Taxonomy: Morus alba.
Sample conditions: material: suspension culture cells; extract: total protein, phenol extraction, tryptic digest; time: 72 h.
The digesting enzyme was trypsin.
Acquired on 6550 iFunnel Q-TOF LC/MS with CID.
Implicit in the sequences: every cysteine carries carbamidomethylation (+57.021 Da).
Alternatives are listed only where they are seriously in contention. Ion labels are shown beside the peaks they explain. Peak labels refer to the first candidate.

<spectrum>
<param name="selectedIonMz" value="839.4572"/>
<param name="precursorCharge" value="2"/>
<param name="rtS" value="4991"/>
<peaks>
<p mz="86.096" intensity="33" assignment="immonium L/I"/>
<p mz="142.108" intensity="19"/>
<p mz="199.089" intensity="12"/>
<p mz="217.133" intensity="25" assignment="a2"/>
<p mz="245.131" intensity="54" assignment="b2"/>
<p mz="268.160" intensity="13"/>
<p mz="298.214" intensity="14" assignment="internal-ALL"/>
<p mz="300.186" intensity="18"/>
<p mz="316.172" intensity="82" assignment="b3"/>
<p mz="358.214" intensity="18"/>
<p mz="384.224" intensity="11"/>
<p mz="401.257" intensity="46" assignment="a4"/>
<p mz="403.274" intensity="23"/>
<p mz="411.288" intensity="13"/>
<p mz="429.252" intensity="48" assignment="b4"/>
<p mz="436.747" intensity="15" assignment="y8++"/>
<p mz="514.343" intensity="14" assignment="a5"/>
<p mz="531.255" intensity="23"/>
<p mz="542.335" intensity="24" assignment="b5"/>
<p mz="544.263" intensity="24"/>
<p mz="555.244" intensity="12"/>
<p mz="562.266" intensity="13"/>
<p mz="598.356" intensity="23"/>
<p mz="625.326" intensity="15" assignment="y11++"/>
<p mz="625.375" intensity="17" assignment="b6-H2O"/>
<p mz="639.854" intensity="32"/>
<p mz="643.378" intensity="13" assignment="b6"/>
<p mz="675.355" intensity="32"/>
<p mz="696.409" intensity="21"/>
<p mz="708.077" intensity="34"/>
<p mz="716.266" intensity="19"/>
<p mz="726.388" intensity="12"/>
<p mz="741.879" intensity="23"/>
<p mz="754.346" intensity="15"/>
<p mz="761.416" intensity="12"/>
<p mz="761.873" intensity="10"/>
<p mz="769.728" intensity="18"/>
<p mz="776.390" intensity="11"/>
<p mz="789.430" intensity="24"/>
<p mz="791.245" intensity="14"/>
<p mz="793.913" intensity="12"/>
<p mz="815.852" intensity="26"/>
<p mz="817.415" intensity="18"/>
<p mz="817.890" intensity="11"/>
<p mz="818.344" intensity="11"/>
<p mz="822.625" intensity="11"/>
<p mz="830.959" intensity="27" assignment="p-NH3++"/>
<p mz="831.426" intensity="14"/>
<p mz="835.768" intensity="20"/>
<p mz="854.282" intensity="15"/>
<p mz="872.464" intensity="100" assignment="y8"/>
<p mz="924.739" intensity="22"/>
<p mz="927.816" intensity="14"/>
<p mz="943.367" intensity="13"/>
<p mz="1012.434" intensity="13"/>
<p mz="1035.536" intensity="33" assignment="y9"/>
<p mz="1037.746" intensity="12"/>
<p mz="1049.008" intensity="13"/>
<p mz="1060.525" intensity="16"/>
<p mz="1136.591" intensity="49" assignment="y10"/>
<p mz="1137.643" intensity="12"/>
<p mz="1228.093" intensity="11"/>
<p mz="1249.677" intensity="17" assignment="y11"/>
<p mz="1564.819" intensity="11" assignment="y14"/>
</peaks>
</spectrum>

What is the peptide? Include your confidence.
- LMALLTYPSVEEAIK [near certain, 99%]

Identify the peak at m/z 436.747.
m/z: 436.747 | Ion: y8++ | Description: the last 8 residues (PSVEEAIK), charge 2+

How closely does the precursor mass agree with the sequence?
Using the theoretical m/z of 839.4602, one obtains an error of -3.6 ppm.

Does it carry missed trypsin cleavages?
No missed cleavages.

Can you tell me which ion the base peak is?
The peak at m/z 872.464 comes from y8, that is, the last 8 residues (PSVEEAIK), charge 1+.